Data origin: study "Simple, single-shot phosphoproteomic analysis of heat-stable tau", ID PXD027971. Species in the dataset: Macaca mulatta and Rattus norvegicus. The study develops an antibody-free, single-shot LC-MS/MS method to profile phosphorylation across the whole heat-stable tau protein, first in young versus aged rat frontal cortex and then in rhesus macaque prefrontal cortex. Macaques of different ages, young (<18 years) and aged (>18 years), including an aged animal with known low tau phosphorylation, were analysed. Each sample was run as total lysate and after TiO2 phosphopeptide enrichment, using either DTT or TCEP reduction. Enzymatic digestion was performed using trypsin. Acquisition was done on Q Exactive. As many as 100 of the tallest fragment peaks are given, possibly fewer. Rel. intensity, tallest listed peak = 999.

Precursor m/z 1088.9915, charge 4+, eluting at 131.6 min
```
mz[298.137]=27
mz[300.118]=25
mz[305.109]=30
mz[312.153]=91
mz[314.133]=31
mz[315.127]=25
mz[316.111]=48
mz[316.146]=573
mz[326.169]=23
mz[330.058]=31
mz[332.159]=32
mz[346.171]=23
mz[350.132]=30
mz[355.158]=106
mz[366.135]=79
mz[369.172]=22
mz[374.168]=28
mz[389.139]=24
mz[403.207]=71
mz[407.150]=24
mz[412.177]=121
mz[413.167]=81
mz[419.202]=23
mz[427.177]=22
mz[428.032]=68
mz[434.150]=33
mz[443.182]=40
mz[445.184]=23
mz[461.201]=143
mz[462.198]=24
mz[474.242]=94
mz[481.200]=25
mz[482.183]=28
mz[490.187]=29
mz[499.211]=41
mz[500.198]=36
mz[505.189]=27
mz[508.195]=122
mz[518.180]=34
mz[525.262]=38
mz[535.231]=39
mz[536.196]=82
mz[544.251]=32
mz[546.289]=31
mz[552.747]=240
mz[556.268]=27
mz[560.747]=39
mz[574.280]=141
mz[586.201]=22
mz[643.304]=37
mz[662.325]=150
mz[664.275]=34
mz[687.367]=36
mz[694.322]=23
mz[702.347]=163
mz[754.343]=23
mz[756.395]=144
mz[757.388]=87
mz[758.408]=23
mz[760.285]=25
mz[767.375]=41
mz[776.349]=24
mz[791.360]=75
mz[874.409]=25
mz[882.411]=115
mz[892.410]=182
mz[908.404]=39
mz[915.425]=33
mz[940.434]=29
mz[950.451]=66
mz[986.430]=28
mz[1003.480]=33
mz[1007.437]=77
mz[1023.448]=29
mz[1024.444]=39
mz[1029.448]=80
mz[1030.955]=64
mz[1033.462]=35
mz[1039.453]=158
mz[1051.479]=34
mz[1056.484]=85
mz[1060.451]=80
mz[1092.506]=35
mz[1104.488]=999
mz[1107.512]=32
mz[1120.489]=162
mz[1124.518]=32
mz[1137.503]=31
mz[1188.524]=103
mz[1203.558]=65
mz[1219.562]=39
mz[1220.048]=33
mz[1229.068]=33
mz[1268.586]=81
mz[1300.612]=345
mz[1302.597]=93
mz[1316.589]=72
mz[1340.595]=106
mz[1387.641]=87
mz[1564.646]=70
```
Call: SPFEIIS[Phospho]PPAS[Phospho]PPEM[Oxidation]TGQRVPSAPGQESPVPDTESTAPMR with an M+2 precursor, probability 0.60; alternatively SPFEIIS[Phospho]PPASPPEM[Oxidation]TGQRVPS[Phospho]APGQESPVPDTESTAPMR with an M+2 precursor, probability 0.15
Precursor neutral mass: 4351.937 Da (M+2 peak)
Matched peaks for the leading candidate:
| m/z | ion |
|---|---|
| 403.207 | y3+ |
| 474.242 | y4+ |
| 662.325 | y6+ |
| 791.360 | y7+ |
| 892.410 | y8+ |
| 1007.437 | y9+ |
| 1104.488 | y10+ |
| 552.747 | y10++ |
| 1203.558 | y11+ |
| 1300.612 | y12+ |
| 1387.641 | y13+ |
| 694.322 | y13++ |
| 1340.595 | y37+++ |
| 332.159 | b3+ |
| 461.201 | b4+ |
| 574.280 | b5+ |
| 687.367 | b6+ |
| 874.409 | y8-H2O+ |
| 443.182 | b4-H2O+ |
| 556.268 | b5-H2O+ |
| 756.395 | b7-H3PO4+ |
| 1188.524 | b11-H3PO4+ |
| 1316.589 | b24-H2O++ |
| 546.289 | a5+ |
| 312.153 | internal-VPD |
| 314.133 | internal-ESP |
| 315.127 | internal-GQE |
| 374.168 | internal-PFE |
| 412.177 | internal-PGQE |
| 499.211 | internal-PGQES |